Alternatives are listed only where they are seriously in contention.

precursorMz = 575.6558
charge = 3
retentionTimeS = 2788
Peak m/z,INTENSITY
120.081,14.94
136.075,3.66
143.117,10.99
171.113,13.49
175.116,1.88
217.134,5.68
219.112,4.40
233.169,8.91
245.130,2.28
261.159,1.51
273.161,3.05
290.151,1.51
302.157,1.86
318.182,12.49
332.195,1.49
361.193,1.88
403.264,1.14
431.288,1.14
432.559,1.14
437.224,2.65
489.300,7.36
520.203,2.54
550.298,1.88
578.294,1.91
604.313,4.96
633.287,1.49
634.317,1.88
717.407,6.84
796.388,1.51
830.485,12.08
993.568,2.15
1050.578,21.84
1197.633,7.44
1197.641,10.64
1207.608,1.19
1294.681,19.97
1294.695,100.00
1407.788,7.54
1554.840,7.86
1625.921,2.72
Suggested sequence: VAFLPFGYLLDKWR
Probability: 99%
Competing matches: none
Calculated monoisotopic mass: 1723.9450 Da; Precursor mass error: +0.3 ppm; Intensity explained: 84%; Cleavages seen: 13 of 13; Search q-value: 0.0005; Protein match: Angiotensin-converting enzyme (A0A1Z5L0U6); Protein positions: 452-465; Organism: Ornithodoros moubata
Ions assigned:
120.08,imm(F)
136.08,imm(Y)
143.12,a2
171.11,b2
175.12,y1
217.13,internal PF-CO
219.11,internal AF
233.17,internal FL-CO
245.13,internal PF
261.16,internal FL
318.18,b3
332.20,internal AFL
361.19,y2
489.30,y3
578.29,internal PFGYL
604.31,y4
717.41,y5
830.49,y6
993.57,y7
1050.58,y8
1197.64,y9
1294.70,y10
1407.79,y11
1554.84,y12
1625.92,y13

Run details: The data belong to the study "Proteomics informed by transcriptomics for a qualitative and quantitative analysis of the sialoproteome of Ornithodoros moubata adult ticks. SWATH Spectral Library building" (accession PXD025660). This sample is of Ornithodoros moubata origin. Pilocarpine-stimulated saliva; in-solution trypsin digestion (DTT, iodoacetamide); pooled digest analysed by nanoLC C18, 45 min gradient, positive ESI on TripleTOF 6600+ in DDA mode (top 100) for spectral library. Sample conditions: material: saliva; time: adult, newly moulted, 4 months old; treatment: pilocarpine-stimulated salivation. Digestion: trypsin. Instrument | TripleTOF 6600.